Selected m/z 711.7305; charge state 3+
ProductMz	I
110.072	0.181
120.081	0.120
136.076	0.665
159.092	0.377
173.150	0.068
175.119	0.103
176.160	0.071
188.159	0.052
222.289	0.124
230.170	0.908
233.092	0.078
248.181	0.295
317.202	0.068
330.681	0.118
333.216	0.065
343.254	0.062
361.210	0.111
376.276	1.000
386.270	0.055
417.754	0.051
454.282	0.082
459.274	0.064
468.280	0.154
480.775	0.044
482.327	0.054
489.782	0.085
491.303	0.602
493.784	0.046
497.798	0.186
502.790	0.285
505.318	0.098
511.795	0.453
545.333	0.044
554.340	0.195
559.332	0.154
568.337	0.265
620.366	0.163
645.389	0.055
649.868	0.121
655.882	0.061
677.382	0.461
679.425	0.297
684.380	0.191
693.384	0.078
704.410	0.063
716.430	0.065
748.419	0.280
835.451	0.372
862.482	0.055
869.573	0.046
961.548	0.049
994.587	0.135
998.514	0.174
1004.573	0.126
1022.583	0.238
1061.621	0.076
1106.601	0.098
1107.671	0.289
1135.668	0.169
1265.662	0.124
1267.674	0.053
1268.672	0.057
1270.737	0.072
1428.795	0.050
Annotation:
376.276  y1
230.170  cleaved tag
136.076  Y immonium
491.303  y2
677.382  y3
511.795  b7++
159.092  W immonium
835.451  y5
1107.671  a8
502.790  b7-H2O++
748.419  y4
568.337  b8++
1022.583  b7
684.380  b10-H2O++
998.514  y6
1135.668  b8
559.332  b8-H2O++
468.280  b6++
994.587  a7
1004.573  b7-H2O
649.868  b9++
330.681  y3-NH3++
693.384  b10++
716.430  b4-NH3
459.274  b6-H2O++
386.270  b1
645.389  b3-NH3
482.327  b2-NH3
417.754  b5++
Best candidate: [+229.1629]-RLYATTSLYSAWDK[+229.1629], probability 0.99
Calculated monoisotopic mass: 2132.1672 Da
Bonds covered: 10 of 13
Protein: Methanethiol oxidase (Selenbp1, P17563)
Order taken from the database: L2-T5

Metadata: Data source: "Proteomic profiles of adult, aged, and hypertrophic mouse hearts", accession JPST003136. Organism: Mus musculus. Experimental condition: strain: C57BL/6J; material: heart left ventricle. Enzymatic digestion was performed using trypsin. Spectra were acquired by HCD fragmentation; the instrument was Q Exactive.